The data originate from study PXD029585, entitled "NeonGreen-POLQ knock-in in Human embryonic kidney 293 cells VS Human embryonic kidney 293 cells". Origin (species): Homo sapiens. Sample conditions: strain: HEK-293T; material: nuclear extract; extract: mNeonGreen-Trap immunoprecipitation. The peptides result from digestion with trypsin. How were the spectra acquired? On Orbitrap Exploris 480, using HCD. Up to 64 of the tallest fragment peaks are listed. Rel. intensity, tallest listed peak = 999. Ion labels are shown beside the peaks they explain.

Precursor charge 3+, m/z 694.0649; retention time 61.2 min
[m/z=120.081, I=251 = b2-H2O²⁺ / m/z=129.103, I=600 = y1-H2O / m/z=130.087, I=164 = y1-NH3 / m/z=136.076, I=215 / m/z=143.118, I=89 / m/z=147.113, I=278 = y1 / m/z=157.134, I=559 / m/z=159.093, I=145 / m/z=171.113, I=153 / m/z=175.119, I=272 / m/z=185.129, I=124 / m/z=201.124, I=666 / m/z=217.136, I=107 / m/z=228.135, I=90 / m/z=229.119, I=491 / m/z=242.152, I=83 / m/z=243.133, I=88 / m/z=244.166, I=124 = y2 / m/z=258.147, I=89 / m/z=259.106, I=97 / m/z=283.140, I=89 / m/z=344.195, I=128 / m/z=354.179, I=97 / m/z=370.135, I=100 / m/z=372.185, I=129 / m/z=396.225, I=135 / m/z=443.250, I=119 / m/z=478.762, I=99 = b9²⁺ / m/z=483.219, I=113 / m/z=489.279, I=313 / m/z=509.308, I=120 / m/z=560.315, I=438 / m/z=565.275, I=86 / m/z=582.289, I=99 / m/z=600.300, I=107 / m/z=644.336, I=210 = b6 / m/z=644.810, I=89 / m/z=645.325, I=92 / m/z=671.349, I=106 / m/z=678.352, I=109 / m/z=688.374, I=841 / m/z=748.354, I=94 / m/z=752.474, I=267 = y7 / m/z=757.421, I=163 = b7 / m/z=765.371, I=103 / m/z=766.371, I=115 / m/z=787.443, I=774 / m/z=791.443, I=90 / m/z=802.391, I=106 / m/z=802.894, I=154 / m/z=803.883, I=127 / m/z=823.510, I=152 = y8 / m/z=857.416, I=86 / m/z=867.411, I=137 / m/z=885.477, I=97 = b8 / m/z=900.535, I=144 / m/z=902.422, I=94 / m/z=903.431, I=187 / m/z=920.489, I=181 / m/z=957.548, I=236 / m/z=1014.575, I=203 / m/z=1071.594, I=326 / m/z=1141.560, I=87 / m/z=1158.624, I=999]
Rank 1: KQQSTALQASTLAPANLLPK
P(correct): 0.90
Calculated mass: 2079.1688 Da
Matched intensity: 18%
Backbone bonds with an ion: 8 of 19
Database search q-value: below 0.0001
Source protein: Zinc finger protein 592 (ZNF592, Q92610)
Location: 482-501
Order taken from the database: K1-A6, S10-L12, P14-L18